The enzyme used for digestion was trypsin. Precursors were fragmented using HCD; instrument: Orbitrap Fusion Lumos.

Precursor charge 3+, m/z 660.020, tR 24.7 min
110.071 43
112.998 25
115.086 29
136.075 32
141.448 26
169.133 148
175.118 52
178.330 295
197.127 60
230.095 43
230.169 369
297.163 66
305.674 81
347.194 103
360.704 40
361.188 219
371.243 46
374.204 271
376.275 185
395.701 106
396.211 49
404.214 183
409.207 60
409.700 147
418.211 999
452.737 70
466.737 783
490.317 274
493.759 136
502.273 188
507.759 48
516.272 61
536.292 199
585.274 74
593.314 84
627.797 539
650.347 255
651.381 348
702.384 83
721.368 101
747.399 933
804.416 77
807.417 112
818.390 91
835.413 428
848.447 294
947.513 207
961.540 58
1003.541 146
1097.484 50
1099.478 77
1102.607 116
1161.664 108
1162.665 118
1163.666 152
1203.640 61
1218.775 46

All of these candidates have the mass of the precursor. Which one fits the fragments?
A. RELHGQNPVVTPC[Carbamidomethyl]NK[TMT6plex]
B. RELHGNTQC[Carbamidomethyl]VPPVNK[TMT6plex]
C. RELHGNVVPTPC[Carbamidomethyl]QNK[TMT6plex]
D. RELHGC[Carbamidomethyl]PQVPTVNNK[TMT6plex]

A, that is, RELHGQNPVVTPC[Carbamidomethyl]NK[TMT6plex].

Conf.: 99%
Identified fragments: 376.28 = y1 +K[TMT6plex]; 490.32 = y2 +N; 650.35 = y3 +C[Carbamidomethyl]; 747.40 = y4 +P; 374.20 = y4(2+); 848.45 = y5 +T; 947.51 = y6 +V; 536.29 = b4; 593.31 = b5 +G; 297.16 = b5(2+); 721.37 = b6 +Q; 361.19 = b6(2+); 835.41 = b7 +N; 418.21 = b7(2+); 466.74 = b8(2+) +P; 516.27 = b9(2+) +V; 818.39 = b7-NH3; 409.21 = b7-H2O(2+); 409.70 = b7-NH3(2+); 507.76 = b9-NH3(2+); 371.24 = a3; 807.42 = a7; 169.13 = internal PV-CO; 197.13 = internal PV; 110.07 = Imm-H; 230.17 = whole tag